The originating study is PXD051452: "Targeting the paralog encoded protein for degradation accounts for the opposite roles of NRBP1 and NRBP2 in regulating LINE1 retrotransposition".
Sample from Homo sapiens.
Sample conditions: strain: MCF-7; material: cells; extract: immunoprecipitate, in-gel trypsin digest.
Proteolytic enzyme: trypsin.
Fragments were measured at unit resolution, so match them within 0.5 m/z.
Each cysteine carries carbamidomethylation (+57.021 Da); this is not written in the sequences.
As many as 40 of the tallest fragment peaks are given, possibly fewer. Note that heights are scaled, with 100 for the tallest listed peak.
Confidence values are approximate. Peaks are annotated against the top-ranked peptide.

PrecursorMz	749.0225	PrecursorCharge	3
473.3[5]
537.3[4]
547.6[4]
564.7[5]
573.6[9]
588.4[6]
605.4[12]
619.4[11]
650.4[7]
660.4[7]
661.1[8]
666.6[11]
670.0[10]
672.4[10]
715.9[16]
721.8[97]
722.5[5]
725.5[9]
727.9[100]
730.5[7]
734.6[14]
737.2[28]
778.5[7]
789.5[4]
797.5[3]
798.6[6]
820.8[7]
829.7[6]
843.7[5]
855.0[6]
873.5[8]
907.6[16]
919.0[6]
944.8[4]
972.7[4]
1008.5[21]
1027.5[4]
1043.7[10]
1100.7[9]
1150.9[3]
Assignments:
537.3  y4
650.4  y5 +L
778.5  y6 +Q
907.6  y7 +E
1008.5  y8 +T
573.6  y9++ +H
829.7  y14++
473.3  b4
588.4  b5 +N[Deamidated]
873.5  b7 +RE
972.7  b8 +V
1043.7  b9 +A
1100.7  b10 +G
619.4  b11++ +H
670.0  b12++ +T
734.6  b13++ +E
798.6  b14++ +Q
855.0  b15++ +L
919.0  b16++ +Q
661.1  b12-H2O++
725.5  b13-H2O++
789.5  b14-H2O++
Possible peptides: {"TEELN[Deamidated]REVAGHTEQLQM[Oxidation]SR": "90%"}
PTMs: deamidation on N5 and oxidation on M17
Theoretical neutral mass: 2244.0441 Da
Precursor mass error: +0.7 ppm
Intensity explained: 36%
Backbone bonds with an ion: 12 of 18
From protein: Keratin, type I cytoskeletal 19 (KRT19, P08727)
Observed mass: 2244.046 Da